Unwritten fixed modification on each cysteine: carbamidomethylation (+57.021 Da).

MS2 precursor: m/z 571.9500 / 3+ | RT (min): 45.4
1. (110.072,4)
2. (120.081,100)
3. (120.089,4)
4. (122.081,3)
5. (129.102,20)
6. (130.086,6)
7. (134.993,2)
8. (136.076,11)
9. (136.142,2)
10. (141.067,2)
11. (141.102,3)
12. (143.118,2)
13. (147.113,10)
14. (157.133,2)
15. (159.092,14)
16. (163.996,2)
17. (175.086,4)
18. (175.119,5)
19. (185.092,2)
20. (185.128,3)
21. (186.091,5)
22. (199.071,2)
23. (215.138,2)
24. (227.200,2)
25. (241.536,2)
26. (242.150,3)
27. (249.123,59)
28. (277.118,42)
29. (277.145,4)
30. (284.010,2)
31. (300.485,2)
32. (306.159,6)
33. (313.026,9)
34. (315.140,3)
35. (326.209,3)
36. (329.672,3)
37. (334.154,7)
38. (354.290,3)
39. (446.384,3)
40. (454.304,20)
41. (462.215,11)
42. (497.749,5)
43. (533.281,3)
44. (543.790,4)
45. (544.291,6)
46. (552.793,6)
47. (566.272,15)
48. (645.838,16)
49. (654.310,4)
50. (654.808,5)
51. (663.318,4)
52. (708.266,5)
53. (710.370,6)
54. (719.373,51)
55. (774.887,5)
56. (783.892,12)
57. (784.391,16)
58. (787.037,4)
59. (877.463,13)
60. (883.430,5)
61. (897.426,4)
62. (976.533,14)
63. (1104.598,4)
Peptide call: FEFWQVSKEEKEK - 0.90
Calculated mass: 1712.8410 Da; Error: -7.5 ppm; Intensity explained: 74%; Bonds covered: 7 of 12; Source protein: Low density lipoprotein receptor adapter protein 1 (LDLRAP1, Q5SW96); Position in protein: 169-181; Observed mass: 1712.828 Da
Peak assignments: 120.08 imm F; 129.10 y1-H2O; 130.09 y1-NH3; 147.11 y1; 159.09 imm W; 249.12 a2; 277.12 b2; 306.16 int FW-CO; 334.15 int FW; 462.22 int FWQ; 543.79 y9-H2O 2+; 544.29 y9-NH3 2+; 552.79 y9 2+; 566.27 precursor-NH3 3+; 645.84 y10 2+; 710.37 y11-H2O 2+; 719.37 y11 2+; 774.89 y12-H2O 2+; 783.89 y12 2+; 784.39 y12 2+ iso1; 877.46 y7; 976.53 y8; 1104.60 y9

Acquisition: The material is from Homo sapiens. Fragmentation by HCD.